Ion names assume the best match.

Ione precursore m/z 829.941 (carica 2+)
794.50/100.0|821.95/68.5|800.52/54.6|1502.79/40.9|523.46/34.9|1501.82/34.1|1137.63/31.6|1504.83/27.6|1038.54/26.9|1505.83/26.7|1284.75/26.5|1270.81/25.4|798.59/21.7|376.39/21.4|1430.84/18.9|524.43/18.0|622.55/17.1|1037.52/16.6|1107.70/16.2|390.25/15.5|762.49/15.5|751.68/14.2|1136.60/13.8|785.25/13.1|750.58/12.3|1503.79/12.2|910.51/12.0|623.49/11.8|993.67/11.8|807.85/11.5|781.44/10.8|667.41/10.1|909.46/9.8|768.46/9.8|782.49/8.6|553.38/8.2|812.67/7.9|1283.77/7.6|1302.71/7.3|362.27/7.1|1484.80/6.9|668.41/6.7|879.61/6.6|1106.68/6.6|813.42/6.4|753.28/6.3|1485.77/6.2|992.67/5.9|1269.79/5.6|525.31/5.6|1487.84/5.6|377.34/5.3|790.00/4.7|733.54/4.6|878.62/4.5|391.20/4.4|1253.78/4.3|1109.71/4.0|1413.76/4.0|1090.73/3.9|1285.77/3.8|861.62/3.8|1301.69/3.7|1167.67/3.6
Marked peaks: 362.27 -> a1, 376.39 -> y1, 377.34 -> y1+i, 390.25 -> b1, 391.20 -> b1+i, 523.46 -> y2, 553.38 -> b2, 622.55 -> y3, 667.41 -> b3, 733.54 -> y4-NH3, 750.58 -> y4, 781.44 -> b4, 861.62 -> y5-NH3, 878.62 -> y5, 909.46 -> b5, 992.67 -> y6, 1037.52 -> b6, 1106.68 -> y7, 1136.60 -> b7, 1269.79 -> y8, 1283.77 -> b8
Proposed peptides:
1. (+229.16)-C(+57.02)YNNQQVFK(+229.16) - very strong, 99%
Formula: C68[13C]8H117N17[15N]2O20S
Monoisotopic mass: 1657.8652 Da
Cleavages seen: 8 of 8
From protein: Squalene synthase (FDFT1, P37268)
Protein positions: 303-311
Cleavage: one end was not made by the enzyme
Residues the ladder does not order: none

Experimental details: This sample is of Homo sapiens origin. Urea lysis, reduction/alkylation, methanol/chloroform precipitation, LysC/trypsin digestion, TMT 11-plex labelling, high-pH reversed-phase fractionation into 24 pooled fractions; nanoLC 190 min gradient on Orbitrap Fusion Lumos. Conditions of this sample: run type: fraction series; strain: Jurkat; material: cells; health: T-cell acute lymphoblastic leukemia cell line; time: 4 hours; tmt channels: vehicle (DMSO) x3, ALV1 1 µM, ALV2 1 µM; fraction: 21. Protease for the digest: trypsin. The fragmentation method was CID, and the measurements were made on Orbitrap Fusion Lumos. Fragment tolerance: 0.5 m/z.